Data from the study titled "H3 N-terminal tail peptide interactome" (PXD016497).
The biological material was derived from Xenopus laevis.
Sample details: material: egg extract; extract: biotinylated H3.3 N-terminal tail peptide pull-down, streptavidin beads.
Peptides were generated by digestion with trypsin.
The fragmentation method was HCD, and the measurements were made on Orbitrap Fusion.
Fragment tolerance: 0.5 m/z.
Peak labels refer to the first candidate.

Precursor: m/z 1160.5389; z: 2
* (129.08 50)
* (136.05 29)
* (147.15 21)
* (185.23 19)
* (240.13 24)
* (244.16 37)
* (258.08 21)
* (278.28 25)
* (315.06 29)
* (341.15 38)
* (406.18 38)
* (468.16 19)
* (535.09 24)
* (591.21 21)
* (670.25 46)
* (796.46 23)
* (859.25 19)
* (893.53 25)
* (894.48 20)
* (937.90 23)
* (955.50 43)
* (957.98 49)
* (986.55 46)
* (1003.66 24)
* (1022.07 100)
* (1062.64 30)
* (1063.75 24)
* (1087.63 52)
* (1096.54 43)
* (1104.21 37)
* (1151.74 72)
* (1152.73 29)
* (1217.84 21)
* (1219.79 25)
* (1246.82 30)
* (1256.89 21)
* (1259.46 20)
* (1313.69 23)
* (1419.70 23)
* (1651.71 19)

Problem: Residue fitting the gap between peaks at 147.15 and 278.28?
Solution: A difference of 131.13 is observed; it matches methionine (M), residue mass 131.04.

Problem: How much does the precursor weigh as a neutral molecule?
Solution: Multiplying (m/z − 1.00728) by 2 gives a neutral mass of 2319.063 Da.

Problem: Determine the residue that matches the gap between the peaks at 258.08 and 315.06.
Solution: Taking the difference yields 56.98, in agreement with glycine (G), residue mass 57.02.

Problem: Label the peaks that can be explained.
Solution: y1 +K = 147.15; y2 +M = 278.28; y4 +GA = 406.18; y5 +E = 535.09; y9 = 1062.64; y11 +AI = 1246.82; y16++ = 937.90; y17++ +M = 1003.66; y20++ +SGG = 1104.21; b3 +[Acetyl]-ASG = 258.08; b4 +G = 315.06; b7 +MSH = 670.25; b16++ = 893.53; b17++ +E = 957.98; b18++ +G = 986.55; b19++ +A = 1022.07; b20++ +M = 1087.63; y1-H2O = 129.08; b3-H2O = 240.13; precursor-H2O++ = 1151.74; y9 isotope = 1063.75

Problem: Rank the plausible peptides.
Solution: [Acetyl]-ASGGMSHFQEAIREELEGAMK
How sure: 0.99
Competing matches: n/a

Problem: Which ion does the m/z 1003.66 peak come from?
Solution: m/z 1003.66 is identified as y17++, representing the last 17 residues (MSHFQEAIREELEGAMK), charge 2+.

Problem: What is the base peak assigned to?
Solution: The ion at m/z 1022.07 is b19++, corresponding to the first 19 residues (ASGGMSHFQEAIREELEGA), charge 2+.

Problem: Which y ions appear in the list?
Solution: y1, y2, y4, y5, y9, y11, y16, y17 and y20.